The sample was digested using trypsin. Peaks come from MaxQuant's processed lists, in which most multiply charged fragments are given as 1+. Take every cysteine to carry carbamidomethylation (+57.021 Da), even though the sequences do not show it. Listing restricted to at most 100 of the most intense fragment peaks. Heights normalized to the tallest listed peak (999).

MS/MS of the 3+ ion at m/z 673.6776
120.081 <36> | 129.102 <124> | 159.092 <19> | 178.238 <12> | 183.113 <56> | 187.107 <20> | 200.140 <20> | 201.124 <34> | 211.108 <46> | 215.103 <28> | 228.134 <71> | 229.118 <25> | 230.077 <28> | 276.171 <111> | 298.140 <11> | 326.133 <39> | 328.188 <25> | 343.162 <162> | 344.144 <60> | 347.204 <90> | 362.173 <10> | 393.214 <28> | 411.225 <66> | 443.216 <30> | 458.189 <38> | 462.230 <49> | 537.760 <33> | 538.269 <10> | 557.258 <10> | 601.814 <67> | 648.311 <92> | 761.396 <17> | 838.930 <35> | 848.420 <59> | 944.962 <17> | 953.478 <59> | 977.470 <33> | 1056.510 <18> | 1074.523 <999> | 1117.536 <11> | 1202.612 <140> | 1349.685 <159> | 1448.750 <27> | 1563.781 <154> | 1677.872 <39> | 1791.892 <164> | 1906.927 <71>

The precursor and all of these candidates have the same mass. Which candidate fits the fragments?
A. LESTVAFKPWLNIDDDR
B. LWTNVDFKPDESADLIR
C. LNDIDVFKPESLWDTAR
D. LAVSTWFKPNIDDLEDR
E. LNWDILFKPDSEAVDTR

C: LNDIDVFKPESLWDTAR. b and y ions matched in the spectrum: 1 for A, 1 for B, 18 for C, 1 for D and 5 for E.

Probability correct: 99%
Peak annotations: 347.20 y3+; 462.23 y4+; 648.31 y5+; 761.40 y6+; 848.42 y7+; 977.47 y8+; 1074.52 y9+; 537.76 y9++; 1202.61 y10+; 601.81 y10++; 1349.69 y11+; 1448.75 y12+; 1563.78 y13+; 838.93 y14++; 1791.89 y15+; 953.48 y16++; 228.13 b2+; 343.16 b3+; 1056.51 y9-H2O+; 944.96 y16-NH3++; 211.11 b2-NH3+; 326.13 b3-NH3+; 200.14 a2+; 183.11 internal SL-H2O; 187.11 internal DV-CO; 201.12 internal SL; 215.10 internal DV; 229.12 internal DI; 230.08 internal ND; 276.17 internal FK; 328.19 internal IDV; 344.14 internal DID; 362.17 internal DVF; 443.22 internal DIDV; 458.19 internal NDID; 120.08 imm(F); 159.09 imm(W)